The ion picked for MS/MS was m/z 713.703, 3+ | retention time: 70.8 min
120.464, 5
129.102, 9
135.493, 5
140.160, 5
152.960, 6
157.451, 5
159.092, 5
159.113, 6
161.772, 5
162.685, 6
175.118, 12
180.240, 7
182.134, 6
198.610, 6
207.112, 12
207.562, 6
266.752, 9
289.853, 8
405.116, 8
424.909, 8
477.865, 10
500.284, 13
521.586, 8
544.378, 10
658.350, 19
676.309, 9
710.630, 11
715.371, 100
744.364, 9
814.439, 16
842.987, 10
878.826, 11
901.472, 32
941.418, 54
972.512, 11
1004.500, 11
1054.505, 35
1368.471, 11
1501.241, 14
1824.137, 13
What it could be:
1) EVKPDDAADIIASVGGTPVER, 90%
PTMs: none | Calculated monoisotopic mass: 2138.0855 Da | Matched intensity: 53% | Source protein: NADH-quinone oxidoreductase subunit F (THSYN_09500, A0A2K8U6I0) | Protein positions: 90-110 | Protein's organism: Candidatus Thiodictyon | Neutral mass: 2138.087 Da
Peak labels:
* 175.118 = y1
* 500.284 = y4
* 658.350 = y6
* 715.371 = y7
* 814.439 = y8
* 901.472 = y9
* 972.512 = y10
* 941.418 = b9
* 1054.505 = b10

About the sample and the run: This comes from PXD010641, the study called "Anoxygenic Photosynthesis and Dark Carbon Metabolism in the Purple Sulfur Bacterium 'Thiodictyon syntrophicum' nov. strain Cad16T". The sample under study is from Candidatus Thiodictyon syntrophicum str. Cad16. Cell pellets lysed in sodium deoxycholate, sonicated, digested with iST kit; nanoLC C18 column, Q Exactive DDA, label-free quantification with MaxQuant. Sample conditions: strain: Cad16T; genome: GCA_002813775.1; material: cells from in situ dialysis bag culture; medium: autotrophic Pfennig's medium II; setting: Lake Cadagno chemocline, in situ. The protease used was trypsin. Spectra were recorded on Q Exactive using HCD fragmentation.